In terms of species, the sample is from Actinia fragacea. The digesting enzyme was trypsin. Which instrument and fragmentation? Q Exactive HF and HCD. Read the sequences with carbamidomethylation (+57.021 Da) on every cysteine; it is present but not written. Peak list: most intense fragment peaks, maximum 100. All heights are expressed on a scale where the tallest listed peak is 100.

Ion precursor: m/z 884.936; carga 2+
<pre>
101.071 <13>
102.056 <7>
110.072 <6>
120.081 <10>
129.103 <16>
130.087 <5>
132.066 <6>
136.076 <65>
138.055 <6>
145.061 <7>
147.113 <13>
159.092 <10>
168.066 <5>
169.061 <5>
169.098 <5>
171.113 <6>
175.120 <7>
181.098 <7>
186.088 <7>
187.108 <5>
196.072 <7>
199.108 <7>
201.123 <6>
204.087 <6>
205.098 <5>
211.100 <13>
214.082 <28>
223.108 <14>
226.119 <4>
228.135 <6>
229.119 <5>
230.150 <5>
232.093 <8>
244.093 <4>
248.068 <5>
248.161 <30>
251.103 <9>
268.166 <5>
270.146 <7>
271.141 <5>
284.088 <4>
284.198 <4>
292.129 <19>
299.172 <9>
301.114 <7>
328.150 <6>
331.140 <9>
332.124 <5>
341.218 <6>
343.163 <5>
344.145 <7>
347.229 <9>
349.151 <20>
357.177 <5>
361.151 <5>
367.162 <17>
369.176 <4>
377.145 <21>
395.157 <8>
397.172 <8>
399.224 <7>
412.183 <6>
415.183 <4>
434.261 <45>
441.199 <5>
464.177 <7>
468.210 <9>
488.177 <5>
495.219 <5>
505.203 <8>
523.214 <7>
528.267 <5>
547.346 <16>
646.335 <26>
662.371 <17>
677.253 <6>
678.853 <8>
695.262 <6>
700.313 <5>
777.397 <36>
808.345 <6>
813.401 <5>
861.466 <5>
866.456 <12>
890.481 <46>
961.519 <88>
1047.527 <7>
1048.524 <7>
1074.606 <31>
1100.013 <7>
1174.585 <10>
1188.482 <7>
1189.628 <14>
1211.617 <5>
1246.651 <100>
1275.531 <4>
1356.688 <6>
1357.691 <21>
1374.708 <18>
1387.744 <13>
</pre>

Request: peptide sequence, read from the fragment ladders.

The precursor at m/z 884.936 with charge 2+ has a neutral mass of 1767.857 Da.

y ladder from the C-terminus, baseline water + proton = 19.018:
y1 147.113: +128.095 = K
y2 248.161: +101.048 = T
y3 347.229: +99.068 = V
y4 434.261: +87.032 = S
y5 547.346: +113.085 = L/I
y6 662.371: +115.025 = D
y7 777.397: +115.026 = D
y8 890.481: +113.084 = L/I
y9 961.519: +71.038 = A
y10 1074.606: +113.087 = L/I
y11 1189.628: +115.022 = D
y12 1246.651: +57.023 = G
y13 1374.708: +128.057 = Q
Going from the last y ion to the whole peptide (MH+): 394.16 = a stretch that the mass alone does not identify

The b ions, taken from the N-terminus, build up from a proton (1.007):
b2 145.061: +144.054 = a gap consistent with G + S
b3 232.093: +87.032 = S
b4 395.157: +163.064 = Y
b5 523.214: +128.057 = Q
b7 695.262: +172.048 = a gap consistent with D + G
b8 808.345: +113.083 = L/I

Combined: <gap 144.054>SYQGDLALDDLSVTK. These steps give only the mass of each gap. Each L may be isoleucine.

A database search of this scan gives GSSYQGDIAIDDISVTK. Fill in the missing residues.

The gap of 144.054 is GS, calculated 144.053.
Peptide mass: 1767.853 Da (calculated).

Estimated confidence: very high, 99%
Ions assigned: 101.071: Q immonium, 129.103: y1-H2O, 130.087: y1-NH3, 136.076: Y immonium, 145.061: b2, 147.113: y1, 169.098: internal-SV-H2O, 186.088: internal-QG, 187.108: internal-SV, 201.123: internal-IS, 214.082: b3-H2O, 223.108: internal-SY-CO, 229.119: internal-DI, 230.150: y2-H2O, 232.093: b3, 248.161: y2, 251.103: internal-SY, 292.129: internal-YQ, 301.114: internal-QGD, 344.145: internal-IDD, 347.229: y3, 349.151: internal-YQG, 357.177: internal-GDIA, 367.162: a4, 377.145: b4-H2O, 395.157: b4, 415.183: internal-AIDD, 434.261: y4, 464.177: internal-YQGD, 495.219: a5, 505.203: b5-H2O, 523.214: b5, 547.346: y5, 662.371: y6, 677.253: b7-H2O, 678.853: y13-H2O 2+, 695.262: b7, 777.397: y7, 808.345: b8, 890.481: y8, 961.519: y9, 1074.606: y10, 1189.628: y11, 1246.651: y12, 1356.688: y13-H2O, 1357.691: y13-NH3, 1374.708: y13